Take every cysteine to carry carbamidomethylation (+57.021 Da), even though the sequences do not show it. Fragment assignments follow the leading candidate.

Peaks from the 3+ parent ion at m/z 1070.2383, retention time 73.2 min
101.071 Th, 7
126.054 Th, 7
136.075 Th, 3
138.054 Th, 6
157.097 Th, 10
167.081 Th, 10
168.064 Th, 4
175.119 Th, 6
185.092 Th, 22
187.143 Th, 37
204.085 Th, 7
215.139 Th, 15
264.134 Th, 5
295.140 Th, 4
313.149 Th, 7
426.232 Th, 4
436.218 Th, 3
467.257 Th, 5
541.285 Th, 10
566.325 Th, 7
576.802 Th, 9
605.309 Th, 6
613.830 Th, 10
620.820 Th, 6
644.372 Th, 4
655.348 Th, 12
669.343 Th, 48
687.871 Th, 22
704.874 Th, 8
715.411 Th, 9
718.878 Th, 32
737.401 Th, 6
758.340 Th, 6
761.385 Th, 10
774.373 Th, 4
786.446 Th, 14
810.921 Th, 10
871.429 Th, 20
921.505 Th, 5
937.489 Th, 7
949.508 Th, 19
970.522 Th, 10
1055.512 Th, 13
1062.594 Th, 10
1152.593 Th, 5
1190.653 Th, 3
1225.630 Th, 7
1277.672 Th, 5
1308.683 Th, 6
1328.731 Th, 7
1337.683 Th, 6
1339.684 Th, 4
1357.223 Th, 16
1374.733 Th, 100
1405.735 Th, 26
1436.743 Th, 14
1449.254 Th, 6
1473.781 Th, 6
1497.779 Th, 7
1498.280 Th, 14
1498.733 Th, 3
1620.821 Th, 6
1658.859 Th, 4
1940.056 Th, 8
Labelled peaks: y1 175.119, y5 644.372, y6 715.411, y7 786.446, y8 949.508, y9 1062.594, y10 1190.653, y11 1277.672, y12 1374.733, y12 2+ 687.871, y13 1473.781, y13 2+ 737.401, y15 1658.859, y18 1940.056, y18 2+ 970.522, y24 2+ 1308.683, y25 2+ 1357.223, y26 2+ 1405.735, y27 2+ 1449.254, y28 2+ 1497.779, b2 215.139, a2 187.143, int PS-CO 157.097, int PS-H2O 167.081, int PS 185.092, int PSQ-H2O 295.140, int PSQ 313.149, int PSQL 426.232, int PLAGQ 467.257, int PLAGQV 566.325, Q immonium 101.071, Y immonium 136.075, y28 2+ isotope 1498.280
Possible identities:
1. TLPSPPPEEAHLPLAGQVPSQLYAAS[+27.9949]LLQR, 85%
Calculated monoisotopic mass: 3207.6928 Da; Bonds covered: 17 of 29; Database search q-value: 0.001; Observed mass: 3207.693 Da

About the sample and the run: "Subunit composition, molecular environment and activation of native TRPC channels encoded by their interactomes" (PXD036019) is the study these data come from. The study's record names Mus musculus and Rattus norvegicus. Sample conditions: material: brain plasma membrane-enriched fraction; genotype: TRPC1 knockout; treatment: affinity purification with anti-TRPC1 antibodies (1A+1B); extract: solubilised in ComplexioLyte CL-91. Proteins were cut into peptides with trypsin.